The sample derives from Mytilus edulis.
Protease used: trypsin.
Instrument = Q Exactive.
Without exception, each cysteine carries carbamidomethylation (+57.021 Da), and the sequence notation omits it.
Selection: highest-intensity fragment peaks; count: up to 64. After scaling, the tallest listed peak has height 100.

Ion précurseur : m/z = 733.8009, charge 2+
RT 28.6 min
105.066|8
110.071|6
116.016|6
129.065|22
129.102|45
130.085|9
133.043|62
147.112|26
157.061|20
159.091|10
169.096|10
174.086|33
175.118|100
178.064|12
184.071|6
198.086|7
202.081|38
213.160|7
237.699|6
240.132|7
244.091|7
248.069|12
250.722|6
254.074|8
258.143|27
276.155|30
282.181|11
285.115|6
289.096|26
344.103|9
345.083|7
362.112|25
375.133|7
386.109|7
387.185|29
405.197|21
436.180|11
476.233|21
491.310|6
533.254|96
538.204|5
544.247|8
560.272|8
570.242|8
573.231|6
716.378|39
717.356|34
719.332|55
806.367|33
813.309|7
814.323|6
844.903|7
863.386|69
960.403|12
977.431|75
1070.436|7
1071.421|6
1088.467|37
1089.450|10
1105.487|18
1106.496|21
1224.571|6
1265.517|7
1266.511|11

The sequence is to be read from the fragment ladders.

With a charge of 2+, the precursor at m/z 733.8009 amounts to 1465.587 Da as a neutral molecule.

From the C-terminus, the y series, with water plus one proton (19.018) as its origin:
y1 147.112: +128.094 = K
y2 276.155: +129.043 = E
y3 405.197: +129.042 = E
y4 476.233: +71.036 = A
y5 533.254: +57.021 = G
y6 719.332: +186.078 = W
y7 806.367: +87.035 = S
y8 863.386: +57.019 = G
y9 977.431: +114.045 = N
y10 1105.487: +128.056 = Q
y11 1265.517: +160.030 = C(+57.02)
Step from the last y ion to MH+: 201.08 = a gap consistent with N + S

b series (read from the N-terminus; start 1.007, a proton):
b2 202.081: +201.074 = a gap consistent with N + S
b3 362.112: +160.031 = C(+57.02)

That gives [201.074 Da]CQNGSWGAEEK; these steps do not settle the rest.

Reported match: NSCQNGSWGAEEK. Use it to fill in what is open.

201.074 = NS (calculated 201.075)
Its calculated mass is 1465.589 Da, and the precursor gives 1465.587.

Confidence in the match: confident, 99%
Matched peaks: 129.065 [internal GA]; 129.102 [y1-18]; 130.085 [y1-17]; 133.043 [imm C(cam)]; 147.112 [y1]; 159.091 [imm W]; 174.086 [a2]; 184.071 [b2-18]; 202.081 [b2]; 248.069 [internal SC]; 258.143 [y2-18]; 276.155 [y2]; 289.096 [internal CQ]; 344.103 [b3-18]; 345.083 [b3-17]; 362.112 [b3]; 387.185 [y3-18]; 405.197 [y3]; 476.233 [y4]; 533.254 [y5]; 544.247 [y10-18^2]; 719.332 [y6]; 806.367 [y7]; 863.386 [y8]; 960.403 [y9-17]; 977.431 [y9]; 1088.467 [y10-17]; 1105.487 [y10]; 1106.496 [y10 iso1]; 1265.517 [y11]; 1266.511 [y11 iso1]